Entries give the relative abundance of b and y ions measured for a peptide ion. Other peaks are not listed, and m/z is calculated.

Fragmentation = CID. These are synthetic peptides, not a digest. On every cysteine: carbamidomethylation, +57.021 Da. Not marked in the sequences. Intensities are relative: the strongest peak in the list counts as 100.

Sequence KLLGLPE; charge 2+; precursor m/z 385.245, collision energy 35
148.060 (2) "y1+"
242.186 (5) "b2+"
245.113 (100) "y2+"
311.718 (7) "b6++"
355.270 (15) "b3+"
358.197 (2) "y3+"
412.292 (2) "b4+"
415.219 (7) "y4+"
525.376 (94) "b5+"
528.303 (6) "y5+"
622.429 (3) "b6+"

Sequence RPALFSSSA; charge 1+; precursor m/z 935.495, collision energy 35
325.198 (4) "b3+"
351.151 (4) "y4+"
438.282 (10) "b4+"
498.219 (12) "y5+"
585.351 (13) "b5+"
611.304 (5) "y6+"
672.383 (10) "b6+"
682.341 (4) "y7+"
759.415 (20) "b7+"
779.393 (30) "y8+"
846.447 (100) "b8+"

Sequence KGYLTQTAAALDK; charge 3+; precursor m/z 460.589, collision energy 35
147.113 (8) "y1+"
175.097 (5) "b3++"
231.639 (5) "b4++"
259.153 (8) "y5++"
262.140 (8) "y2+"
282.163 (2) "b5++"
294.671 (10) "y6++"
345.195 (15) "y7++"
346.192 (12) "b6++"
349.187 (5) "b3+"
375.224 (22) "y3+"
396.716 (38) "b7++"
409.224 (35) "y8++"
432.235 (83) "b8++"
446.261 (45) "y4+"
462.271 (8) "b4+"
467.753 (8) "b9++"
503.272 (18) "b10++"
516.290 (2) "y10++"
517.298 (100) "y5+"
559.814 (5) "b11++"
563.319 (20) "b5+"
588.335 (38) "y6+"
597.822 (12) "y11++"
617.327 (43) "b12++"
626.333 (5) "y12++"
689.383 (35) "y7+"
691.377 (18) "b6+"
792.425 (8) "b7+"
863.462 (5) "b8+"

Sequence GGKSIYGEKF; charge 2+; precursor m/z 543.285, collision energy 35
166.086 (12) "y1+"
222.134 (1) "b5++"
243.145 (20) "b3+"
294.181 (34) "y2+"
303.666 (2) "b6++"
322.158 (5) "y5++"
330.177 (20) "b4+"
378.700 (6) "y6++"
396.698 (13) "b8++"
423.224 (9) "y3+"
443.261 (45) "b5+"
460.745 (60) "b9++"
480.245 (55) "y4+"
486.263 (37) "y8++"
514.774 (35) "y9++"
606.325 (47) "b6+"
643.309 (90) "y5+"
663.346 (20) "b7+"
756.393 (34) "y6+"
792.389 (100) "b8+"
843.425 (92) "y7+"
920.484 (49) "b9+"
1028.541 (2) "y9+"

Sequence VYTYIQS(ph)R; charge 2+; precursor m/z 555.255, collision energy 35
175.119 (2) "y1+"
263.139 (36) "b2+"
342.117 (9) "y2+"
364.187 (20) "b3+"
424.189 (16) "y6++"
470.176 (14) "y3+"
505.721 (97) "y7++"
527.250 (12) "b4+"
583.260 (23) "y4+"
640.334 (11) "b5+"
746.323 (35) "y5+"
768.393 (6) "b6+"
847.371 (100) "y6+"
1010.434 (2) "y7+"

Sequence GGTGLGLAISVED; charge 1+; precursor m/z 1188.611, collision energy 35
556.309 (7) "b7+"
562.272 (10) "y5+"
627.346 (21) "b8+"
633.309 (31) "y6+"
740.430 (97) "b9+"
746.393 (7) "y7+"
803.415 (24) "y8+"
827.462 (34) "b10+"
916.499 (7) "y9+"
926.531 (72) "b11+"
973.520 (21) "y10+"
1055.573 (100) "b12+"
1074.568 (17) "y11+"

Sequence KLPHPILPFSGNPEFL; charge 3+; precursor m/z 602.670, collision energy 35
279.170 (18) "y2+"
400.263 (4) "b7++"
505.266 (18) "y4+"
522.324 (7) "b9++"
651.372 (27) "b12++"
763.362 (2) "y7+"
837.954 (100) "b15++"
839.454 (53) "y15++"

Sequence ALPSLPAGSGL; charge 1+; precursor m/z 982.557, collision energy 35
369.213 (3) "b4+"
482.297 (5) "b5+"
501.267 (74) "y6+"
614.351 (10) "y7+"
650.387 (3) "b7+"
707.409 (4) "b8+"
794.441 (12) "b9+"
798.436 (100) "y9+"
851.462 (5) "b10+"

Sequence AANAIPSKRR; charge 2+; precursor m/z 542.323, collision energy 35
175.119 (18) "y1+"
257.124 (29) "b3+"
322.204 (29) "y5++"
328.162 (84) "b4+"
377.216 (2) "b8++"
378.746 (13) "y6++"
414.264 (11) "y7++"
441.246 (23) "b5+"
455.267 (1) "b9++"
459.315 (4) "y3+"
471.286 (17) "y8++"
506.804 (7) "y9++"
625.330 (16) "b7+"
643.400 (100) "y5+"
756.484 (5) "y6+"
909.526 (37) "b9+"

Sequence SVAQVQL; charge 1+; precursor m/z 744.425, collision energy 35
258.145 (2) "b3+"
260.160 (3) "y2+"
359.229 (13) "y3+"
386.203 (17) "b4+"
485.272 (100) "b5+"
487.287 (11) "y4+"
558.325 (35) "y5+"
613.330 (63) "b6+"

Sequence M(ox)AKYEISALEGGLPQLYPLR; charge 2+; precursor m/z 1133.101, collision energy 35
385.256 (18) "y3+"
510.238 (4) "b4+"
548.319 (15) "y4+"
605.295 (1) "b11++"
621.846 (1) "y11++"
639.281 (6) "b5+"
661.403 (7) "y5+"
678.388 (1) "y12++"
752.365 (12) "b6+"
757.422 (3) "y14++"
789.462 (3) "y6+"
839.397 (4) "b7+"
886.515 (100) "y7+"
910.434 (10) "b8+"
940.977 (4) "b17++"
989.503 (12) "b18++"
999.599 (36) "y8+"
1023.518 (17) "b9+"
1046.045 (1) "b19++"
1056.620 (12) "y9+"
1059.583 (8) "y19++"
1113.641 (49) "y10+"
1152.561 (8) "b10+"
1209.582 (4) "b11+"
1242.684 (32) "y11+"
1266.604 (3) "b12+"
1355.768 (22) "y12+"
1379.688 (28) "b13+"
1426.805 (12) "y13+"
1513.837 (25) "y14+"
1626.921 (10) "y15+"
1717.883 (1) "b16+"
1755.964 (4) "y16+"
1880.946 (4) "b17+"
1919.027 (1) "y17+"

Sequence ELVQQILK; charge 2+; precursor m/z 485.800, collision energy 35
147.113 (27) "y1+"
243.134 (12) "b2+"
260.197 (38) "y2+"
315.203 (10) "y5++"
342.202 (8) "b3+"
364.737 (58) "y6++"
373.281 (27) "y3+"
421.279 (15) "y7++"
501.340 (80) "y4+"
598.320 (5) "b5+"
629.398 (100) "y5+"
711.404 (8) "b6+"
728.466 (35) "y6+"
824.488 (12) "b7+"

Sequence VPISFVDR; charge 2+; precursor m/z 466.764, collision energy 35
175.119 (2) "y1+"
197.128 (7) "b2+"
290.146 (1) "y2+"
310.213 (4) "b3+"
368.703 (3) "y6++"
389.214 (4) "y3+"
397.245 (2) "b4+"
417.229 (100) "y7++"
536.283 (8) "y4+"
623.315 (31) "y5+"
736.399 (19) "y6+"
758.408 (2) "b7+"
833.452 (5) "y7+"